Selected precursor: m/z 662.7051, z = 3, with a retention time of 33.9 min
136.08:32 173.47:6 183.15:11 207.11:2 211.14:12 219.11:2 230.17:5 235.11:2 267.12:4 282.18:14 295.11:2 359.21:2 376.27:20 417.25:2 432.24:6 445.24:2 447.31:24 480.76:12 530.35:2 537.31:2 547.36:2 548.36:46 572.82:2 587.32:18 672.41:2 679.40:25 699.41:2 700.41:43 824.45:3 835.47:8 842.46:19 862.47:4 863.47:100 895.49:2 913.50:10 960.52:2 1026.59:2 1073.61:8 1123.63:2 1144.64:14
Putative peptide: (+229.16)-EIDLYPLAYMTAK(+229.16)
Match confidence: firm, 99%
Calculated mass: 1985.0949 Da; Mass error: -0.7 ppm; Bond coverage: 11 of 12; From protein: Coatomer subunit alpha (CTHT_0049000, G0SB59); Protein positions: 758-770; Taxon: Chaetomium thermophilum; Measured neutral mass: 1985.093 Da; Order taken from the database: I2-D3
Peak labels: immonium Y 136.08 | internal-PL-CO 183.15 | internal-AY-CO 207.11 | internal-PL 211.14 | intact tag 230.17 | internal-AY 235.11 | internal-YM-CO 267.12 | internal-PLA 282.18 | internal-YM 295.11 | b1 359.21 | y1 376.27 | internal-YPLA 445.24 | y2 447.31 | y3-H2O 530.35 | y3 548.36 | b3 587.32 | a4 672.41 | y4 679.40 | b4 700.41 | y5-H2O 824.45 | a5 835.47 | y5 842.46 | b5 863.47 | y6-H2O 895.49 | y6 913.50 | b6 960.52 | y7 1026.59 | b7 1073.61 | y8 1123.63 | b8 1144.64

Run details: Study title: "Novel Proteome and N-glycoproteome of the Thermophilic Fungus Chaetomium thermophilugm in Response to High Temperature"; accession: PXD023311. Source species: Thermochaetoides thermophila. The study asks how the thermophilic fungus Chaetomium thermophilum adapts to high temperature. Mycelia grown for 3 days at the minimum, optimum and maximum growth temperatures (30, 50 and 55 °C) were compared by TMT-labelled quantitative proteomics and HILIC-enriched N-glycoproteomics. The sample: strain: CGMCC 3.17990; material: mycelium; medium: CCM medium; time: 3 days growth; temperature: 30, 50 and 55 °C mixed in one TMT set; fraction: 12. Protein cleavage by trypsin. Spectra were acquired by HCD fragmentation; the instrument was Q Exactive Plus.